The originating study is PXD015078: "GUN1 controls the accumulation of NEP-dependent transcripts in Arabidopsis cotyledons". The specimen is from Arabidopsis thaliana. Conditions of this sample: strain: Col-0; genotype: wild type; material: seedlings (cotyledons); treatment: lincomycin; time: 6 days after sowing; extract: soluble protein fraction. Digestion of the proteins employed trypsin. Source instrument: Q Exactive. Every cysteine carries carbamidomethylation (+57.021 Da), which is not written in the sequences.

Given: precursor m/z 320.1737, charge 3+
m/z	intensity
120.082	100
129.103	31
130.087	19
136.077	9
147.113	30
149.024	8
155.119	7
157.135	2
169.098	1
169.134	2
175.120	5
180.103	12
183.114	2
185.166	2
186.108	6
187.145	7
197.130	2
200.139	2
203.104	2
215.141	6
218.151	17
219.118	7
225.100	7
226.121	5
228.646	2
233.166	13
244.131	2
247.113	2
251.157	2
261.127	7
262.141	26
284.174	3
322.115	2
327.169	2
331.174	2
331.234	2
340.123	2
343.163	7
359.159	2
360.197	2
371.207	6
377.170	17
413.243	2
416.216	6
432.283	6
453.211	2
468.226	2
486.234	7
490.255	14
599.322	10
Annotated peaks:
147.11: y1
284.17: y2
371.21: y3
186.11: y3++
486.23: y4
599.32: y5
261.13: b2
360.20: b3
129.10: y1-H2O
130.09: y1-NH3
468.23: y4-H2O
197.13: b2-CH4SO
453.21: int(LDSH)
Call: IM[Oxidation]VLDSHK (0.99)
Mods: oxidation on M2; Calculated monoisotopic mass: 957.4954 Da; Mass error: +4.1 ppm; Matched intensity: 29%; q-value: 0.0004; Observed mass: 957.499 Da; Order taken from the database: I1-M2